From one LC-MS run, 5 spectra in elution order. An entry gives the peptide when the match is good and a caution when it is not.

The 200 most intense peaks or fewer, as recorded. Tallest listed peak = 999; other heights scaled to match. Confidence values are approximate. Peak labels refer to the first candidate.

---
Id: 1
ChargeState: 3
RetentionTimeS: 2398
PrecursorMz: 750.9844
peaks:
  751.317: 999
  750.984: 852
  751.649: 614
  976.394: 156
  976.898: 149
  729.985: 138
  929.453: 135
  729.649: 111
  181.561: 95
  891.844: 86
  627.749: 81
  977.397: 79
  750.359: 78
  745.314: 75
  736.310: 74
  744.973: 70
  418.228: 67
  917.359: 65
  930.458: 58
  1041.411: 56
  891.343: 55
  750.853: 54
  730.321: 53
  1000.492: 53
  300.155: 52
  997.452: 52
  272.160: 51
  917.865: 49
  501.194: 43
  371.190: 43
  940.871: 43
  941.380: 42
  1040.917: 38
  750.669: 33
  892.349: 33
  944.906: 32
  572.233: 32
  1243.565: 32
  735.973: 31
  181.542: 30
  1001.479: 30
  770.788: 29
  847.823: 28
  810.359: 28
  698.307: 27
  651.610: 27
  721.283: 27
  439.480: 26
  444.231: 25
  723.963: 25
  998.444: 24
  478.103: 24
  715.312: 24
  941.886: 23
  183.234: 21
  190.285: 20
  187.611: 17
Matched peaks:
* 272.160 = a2
* 300.155 = b2
* 371.190 = b3
* 418.228 = y4
* 627.749 = y11++
* 721.283 = b12++
* 729.649 = precursor-CH4SO+++
* 729.985 = precursor-CH4SO+++ M+1
* 730.321 = precursor-CH4SO+++ M+2
* 736.310 = y7-NH3
* 744.973 = precursor-H2O+++
* 745.314 = precursor-H2O+++ M+1
* 750.984 = precursor+++
* 751.317 = precursor+++ M+1
* 751.649 = precursor+++ M+2
* 770.788 = y14-NH3++
* 810.359 = y8
* 847.823 = y15++
* 891.343 = y16++
* 891.844 = y16++ M+1
* 892.349 = y16++ M+2
* 917.359 = b16++
* 917.865 = b16++ M+1
* 940.871 = y17++
* 941.380 = y17++ M+1
* 941.886 = y17++ M+2
* 976.394 = y18++
* 976.898 = y18++ M+1
* 977.397 = y18++ M+2
* 997.452 = b9
* 1040.917 = y19++
* 1041.411 = y19++ M+1
Shortlist: {"(+57.02)-LEAVSHTSDM(+15.99)HC(+57.02)GYGDSPSK": 0.15, "LE(+57.02)AVSHTSDM(+15.99)HC(+57.02)GYGDSPSK": 0.15, "none of these": 0.70}
Precursor neutral mass: 2249.931 Da

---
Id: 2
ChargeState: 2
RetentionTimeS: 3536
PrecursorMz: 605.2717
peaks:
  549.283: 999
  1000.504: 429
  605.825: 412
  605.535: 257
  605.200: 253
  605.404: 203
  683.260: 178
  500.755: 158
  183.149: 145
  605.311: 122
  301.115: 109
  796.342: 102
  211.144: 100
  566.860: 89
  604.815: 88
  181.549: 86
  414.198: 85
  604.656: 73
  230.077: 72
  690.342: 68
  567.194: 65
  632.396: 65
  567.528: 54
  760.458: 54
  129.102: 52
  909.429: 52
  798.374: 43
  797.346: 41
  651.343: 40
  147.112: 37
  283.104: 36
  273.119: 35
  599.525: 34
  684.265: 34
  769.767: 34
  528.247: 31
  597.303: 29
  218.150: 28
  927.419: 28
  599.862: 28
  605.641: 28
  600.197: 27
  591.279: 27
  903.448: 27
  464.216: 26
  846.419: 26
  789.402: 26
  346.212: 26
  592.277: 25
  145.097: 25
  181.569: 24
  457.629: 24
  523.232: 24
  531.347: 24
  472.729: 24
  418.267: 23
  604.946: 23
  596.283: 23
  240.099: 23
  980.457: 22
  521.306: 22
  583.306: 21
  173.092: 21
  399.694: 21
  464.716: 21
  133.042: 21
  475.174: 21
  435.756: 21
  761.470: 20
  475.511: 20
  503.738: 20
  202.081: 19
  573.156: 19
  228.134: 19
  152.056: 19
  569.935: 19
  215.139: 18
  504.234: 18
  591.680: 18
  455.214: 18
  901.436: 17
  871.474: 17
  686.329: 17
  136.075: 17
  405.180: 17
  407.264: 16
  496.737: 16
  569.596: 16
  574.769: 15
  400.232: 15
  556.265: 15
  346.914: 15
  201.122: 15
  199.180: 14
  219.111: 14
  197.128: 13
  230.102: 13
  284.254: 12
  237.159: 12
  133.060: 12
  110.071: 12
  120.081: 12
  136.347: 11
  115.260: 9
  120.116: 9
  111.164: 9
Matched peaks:
* 133.042 = Imm-C(cam)
* 202.081 = a2
* 230.077 = b2
* 273.119 = a3
* 283.104 = b3-H2O
* 301.115 = b3
* 414.198 = b4
* 455.214 = y7++
* 523.232 = y4
* 683.260 = y5
* 684.265 = y5 M+1
* 796.342 = y6
* 797.346 = y6 M+1
* 909.429 = y7
* 980.457 = y8
Shortlist: {"(+57.02)-DGALIC(+57.02)TSC(+57.02)R": 0.50, "D(+57.02)GALIC(+57.02)TSC(+57.02)R": 0.15, "none of these": 0.35}
Precursor neutral mass: 1208.529 Da

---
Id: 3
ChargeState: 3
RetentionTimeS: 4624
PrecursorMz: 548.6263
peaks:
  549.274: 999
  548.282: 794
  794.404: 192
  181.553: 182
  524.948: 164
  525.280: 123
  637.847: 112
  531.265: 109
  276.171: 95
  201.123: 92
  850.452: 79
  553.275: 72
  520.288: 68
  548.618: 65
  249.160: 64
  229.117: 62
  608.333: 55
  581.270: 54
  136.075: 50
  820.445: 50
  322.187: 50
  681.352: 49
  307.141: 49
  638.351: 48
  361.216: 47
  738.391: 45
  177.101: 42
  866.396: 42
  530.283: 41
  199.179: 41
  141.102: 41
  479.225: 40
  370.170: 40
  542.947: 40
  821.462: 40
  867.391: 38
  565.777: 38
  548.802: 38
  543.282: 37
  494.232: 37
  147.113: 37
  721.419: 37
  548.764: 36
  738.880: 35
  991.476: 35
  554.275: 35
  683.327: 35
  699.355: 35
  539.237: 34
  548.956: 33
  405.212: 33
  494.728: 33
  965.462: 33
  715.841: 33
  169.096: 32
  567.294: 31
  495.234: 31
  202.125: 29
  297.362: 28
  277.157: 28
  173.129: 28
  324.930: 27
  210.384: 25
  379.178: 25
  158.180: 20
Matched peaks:
* 141.102 = a2
* 147.113 = y1
* 169.096 = b2
* 361.216 = y5++
* 370.170 = b4
* 524.948 = y13+++
* 525.280 = y13+++ M+1
* 542.947 = precursor-NH3+++
* 543.282 = precursor-NH3+++ M+1
* 554.275 = internal PDVLE
* 608.333 = y4
* 637.847 = y10++
* 638.351 = y10++ M+1
* 721.419 = y5
* 738.391 = y12++
* 794.404 = b8
* 850.452 = y6
Shortlist: {"APNSPDVLEIEFK(+57.02)K": 0.25, "APNSPDVLEIE(+57.02)FKK": 0.10, "none of these": 0.65}
Precursor neutral mass: 1642.857 Da

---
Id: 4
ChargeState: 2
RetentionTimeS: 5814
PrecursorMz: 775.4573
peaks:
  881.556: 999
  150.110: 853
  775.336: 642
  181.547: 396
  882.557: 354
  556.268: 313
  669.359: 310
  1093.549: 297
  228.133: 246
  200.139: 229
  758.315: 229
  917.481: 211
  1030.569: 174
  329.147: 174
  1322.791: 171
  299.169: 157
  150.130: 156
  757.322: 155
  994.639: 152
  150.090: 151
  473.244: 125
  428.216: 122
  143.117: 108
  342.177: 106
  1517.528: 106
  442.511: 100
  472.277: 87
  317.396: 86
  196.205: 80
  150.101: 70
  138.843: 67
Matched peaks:
* 200.139 = a2
* 228.133 = b2
* 299.169 = b3
* 329.147 = internal AEQ
* 428.216 = b4
* 556.268 = b5
* 669.359 = b6
* 881.556 = y8
* 882.557 = y8 M+1
* 994.639 = y9
* 1322.791 = y12
Shortlist: {"(+57.02)-AVAEQIPLLVQGVR": 0.35, "none of these": 0.65}
Precursor neutral mass: 1548.900 Da

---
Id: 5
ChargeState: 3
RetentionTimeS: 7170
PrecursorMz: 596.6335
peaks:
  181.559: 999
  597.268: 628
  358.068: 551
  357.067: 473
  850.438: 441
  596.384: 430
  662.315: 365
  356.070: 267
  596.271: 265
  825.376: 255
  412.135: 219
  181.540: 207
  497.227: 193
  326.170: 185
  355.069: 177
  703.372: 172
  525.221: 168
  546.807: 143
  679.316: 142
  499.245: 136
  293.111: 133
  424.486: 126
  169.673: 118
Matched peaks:
* 499.245 = b4
* 662.315 = b5
* 703.372 = y6
* 825.376 = b6
* 850.438 = y7
Shortlist: {"(+57.02)-LQEAYYIFQELADK": 0.35, "none of these": 0.65}
Precursor neutral mass: 1786.879 Da

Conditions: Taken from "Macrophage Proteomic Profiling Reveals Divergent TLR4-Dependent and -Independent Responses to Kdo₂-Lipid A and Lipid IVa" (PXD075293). This one is from Mus musculus. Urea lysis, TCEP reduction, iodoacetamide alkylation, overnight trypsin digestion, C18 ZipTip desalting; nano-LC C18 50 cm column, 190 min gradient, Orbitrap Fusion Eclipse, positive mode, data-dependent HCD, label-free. Conditions of this sample: strain: immortalized bone-marrow-derived macrophages (iBMDM); material: cells; genotype: wild type; treatment: Pam3CSK4 priming then transfected Kdo2-lipid A (double stimulation); time: 6 h priming then 24 h transfection. Proteolytic enzyme: trypsin. The technique used to fragment the peptides was HCD.